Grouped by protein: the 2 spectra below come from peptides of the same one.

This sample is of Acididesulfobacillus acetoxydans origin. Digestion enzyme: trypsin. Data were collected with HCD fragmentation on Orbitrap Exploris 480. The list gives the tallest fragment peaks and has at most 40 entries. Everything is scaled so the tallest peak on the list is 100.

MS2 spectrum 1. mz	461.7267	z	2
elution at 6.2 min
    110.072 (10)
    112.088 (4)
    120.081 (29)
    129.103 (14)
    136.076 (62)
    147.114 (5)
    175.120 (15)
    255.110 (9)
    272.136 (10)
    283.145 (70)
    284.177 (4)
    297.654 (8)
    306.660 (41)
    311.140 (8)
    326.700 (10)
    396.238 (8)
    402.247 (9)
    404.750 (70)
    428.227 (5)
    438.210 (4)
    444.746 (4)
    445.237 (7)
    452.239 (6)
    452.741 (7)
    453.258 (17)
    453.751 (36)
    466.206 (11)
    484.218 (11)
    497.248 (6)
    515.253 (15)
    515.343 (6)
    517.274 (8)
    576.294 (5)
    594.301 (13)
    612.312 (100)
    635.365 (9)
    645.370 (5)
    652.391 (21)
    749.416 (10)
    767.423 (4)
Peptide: YFPSGSHK
Confidence in the match: very high
Labelled peaks: y(1) 147.11, y(4) 428.23, y(6) 612.31, y(6)²⁺ 306.66, b(2) 311.14, y(1)-H2O 129.10, y(5)-H2O 497.25, y(6)-H2O 594.30, y(6)-H2O²⁺ 297.65, a(2) 283.15, int PSGSH 466.21, immonium H 110.07, immonium F 120.08, immonium Y 136.08

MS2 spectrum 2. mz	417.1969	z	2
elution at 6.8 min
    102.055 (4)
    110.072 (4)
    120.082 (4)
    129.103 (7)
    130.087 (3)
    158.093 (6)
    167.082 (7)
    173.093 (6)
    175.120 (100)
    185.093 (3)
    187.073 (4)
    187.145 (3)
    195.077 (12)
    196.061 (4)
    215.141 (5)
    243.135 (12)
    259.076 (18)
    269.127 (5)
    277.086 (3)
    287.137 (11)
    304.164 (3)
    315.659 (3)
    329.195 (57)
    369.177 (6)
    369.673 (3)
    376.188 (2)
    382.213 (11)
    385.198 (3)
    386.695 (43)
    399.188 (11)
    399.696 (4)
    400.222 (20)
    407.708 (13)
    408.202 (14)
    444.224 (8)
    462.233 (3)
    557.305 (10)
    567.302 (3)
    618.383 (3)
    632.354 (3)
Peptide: EM[Oxidation]LDPGR
Confidence in the match: high
Labelled peaks: y(1) 175.12, y(3) 329.20, y(4) 444.22, y(5) 557.31, b(2) 277.09, y(1)-NH3 158.09, b(2)-H2O 259.08, a(1) 102.06, precursor-CH4SO²⁺ 385.20

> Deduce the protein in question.
Cysteine synthase (DEACI_0293, A0A8S0X182).

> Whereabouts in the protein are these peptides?
EMLDPGR (12-18), YFPSGSHK (75-82).

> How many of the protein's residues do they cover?
They account for 15 of the protein's 450 residues (3%).